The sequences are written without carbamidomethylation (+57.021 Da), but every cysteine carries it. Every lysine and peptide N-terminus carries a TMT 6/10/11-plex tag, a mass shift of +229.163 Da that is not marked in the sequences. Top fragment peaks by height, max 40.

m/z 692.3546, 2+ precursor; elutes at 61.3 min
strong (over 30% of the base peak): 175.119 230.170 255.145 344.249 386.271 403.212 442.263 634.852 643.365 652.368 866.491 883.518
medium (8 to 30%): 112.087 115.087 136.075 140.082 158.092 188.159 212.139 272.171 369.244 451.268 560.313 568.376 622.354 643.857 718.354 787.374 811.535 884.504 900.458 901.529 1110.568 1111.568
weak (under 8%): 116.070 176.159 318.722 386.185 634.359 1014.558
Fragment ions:
- 175.119: y1 +R
- 272.171: y2 +P
- 403.212: y3 +M
- 718.354: y6 +LSD
- 386.271: b1 +R
- 158.092: y1-NH3
- 255.145: y2-NH3
- 386.185: y3-NH3
- 787.374: y7-H3PO4
- 900.458: y8-H3PO4
- 568.376: b3-H3PO4
- 883.518: b6-H3PO4
- 442.263: b6-H3PO4^2
- 1014.558: b7-H3PO4
- 643.365: precursor-H3PO4^2
- 112.087: immonium R-NH3
- 230.170: whole tag
Match: RIS[+79.9663]LSDMPR
Match confidence: 0.85
Other contenders: RISLS[+79.9663]DMPR 0.10
Too few site-determining ions to place the modification firmly.
Calculated mass: 1382.6944 Da | Matched intensity: 59% | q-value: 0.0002 | From protein: MYND-type zinc finger-containing chromatin reader ZMYND8 (ZMYND8, Q9ULU4) | Location: 423-431 | Species: Homo sapiens | Observed mass: 1382.695 Da | Residues whose order the peaks leave open: I2-S3, L4-D6

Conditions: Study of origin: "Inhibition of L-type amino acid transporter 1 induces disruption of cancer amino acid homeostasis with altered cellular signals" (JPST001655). Species: Homo sapiens. Recorded for this sample: material: biliary tract cancer cells; strain: KKU-213; time: 30 min; extract: Fe(III)-IMAC phosphopeptide enrichment. Proteolysis: trypsin. Mass spectrometer: Q Exactive.